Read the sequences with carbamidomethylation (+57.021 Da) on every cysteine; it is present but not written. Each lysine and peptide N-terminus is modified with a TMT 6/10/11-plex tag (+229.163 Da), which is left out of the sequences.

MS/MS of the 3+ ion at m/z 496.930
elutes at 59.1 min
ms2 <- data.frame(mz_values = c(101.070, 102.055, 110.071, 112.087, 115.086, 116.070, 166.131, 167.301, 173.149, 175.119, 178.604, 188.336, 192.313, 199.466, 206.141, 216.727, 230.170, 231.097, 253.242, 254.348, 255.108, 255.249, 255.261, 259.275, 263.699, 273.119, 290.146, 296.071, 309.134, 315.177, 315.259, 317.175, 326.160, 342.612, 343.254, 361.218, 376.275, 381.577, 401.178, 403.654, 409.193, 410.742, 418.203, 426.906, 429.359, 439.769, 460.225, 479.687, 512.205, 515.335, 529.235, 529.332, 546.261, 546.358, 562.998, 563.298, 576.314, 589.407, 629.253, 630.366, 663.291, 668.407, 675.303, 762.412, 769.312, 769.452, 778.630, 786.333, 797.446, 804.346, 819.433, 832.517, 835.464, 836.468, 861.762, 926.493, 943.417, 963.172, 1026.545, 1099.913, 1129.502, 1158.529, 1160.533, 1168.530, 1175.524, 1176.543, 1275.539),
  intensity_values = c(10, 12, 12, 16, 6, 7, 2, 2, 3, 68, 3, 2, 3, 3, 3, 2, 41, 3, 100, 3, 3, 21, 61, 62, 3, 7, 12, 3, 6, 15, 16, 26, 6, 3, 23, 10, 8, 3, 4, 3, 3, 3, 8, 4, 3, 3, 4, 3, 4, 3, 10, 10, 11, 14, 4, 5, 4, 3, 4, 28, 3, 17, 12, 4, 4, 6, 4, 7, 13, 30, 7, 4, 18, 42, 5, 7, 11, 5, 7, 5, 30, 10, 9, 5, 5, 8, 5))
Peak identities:
- y1, 175.119
- intact tag, 230.170
- y6, 804.346
- y8-17, 1129.502
- b1, 343.254
- b3-17, 668.407
- a1, 315.259
- immonium R-17, 112.087
- b4-17, 797.446
- immonium E, 102.055
- y2, 290.146
- y5, 675.303
- y7-17, 943.417
- y4, 546.261
- y4-17, 529.235
- immonium Q, 101.070
- b2, 529.332
- y3, 418.203
- y6-18, 786.333
- y2-17, 273.119
- b5-17, 926.493
- y3-17, 401.178
Candidates, best first:
1) IWREEQQDR (confidence 99%)
Modified residues: only the fixed ones | Formula: C61[13C]4H102N19[15N]O20 | Intensity explained: 37% | Bond coverage: 8 of 8 | Protein: Clathrin light chain (MGAL_10B073122, A0A8B6DB95) | Taxon: Mytilus galloprovincialis | Neutral mass: 1487.768 Da | Residues whose order the peaks leave open: none

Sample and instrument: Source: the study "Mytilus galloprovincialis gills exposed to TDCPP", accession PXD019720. The biological material was derived from Mytilus galloprovincialis. Sample details: run type: fraction series; material: gills; mixed conditions: control, solvent control (acetone) and TDCPP 10 µg/L at 7 and 28 days; extract: high pH reversed-phase peptide fraction; fraction: fraction 3. Enzyme used for proteolysis: trypsin. Mass spectrometer used: LTQ Orbitrap Elite.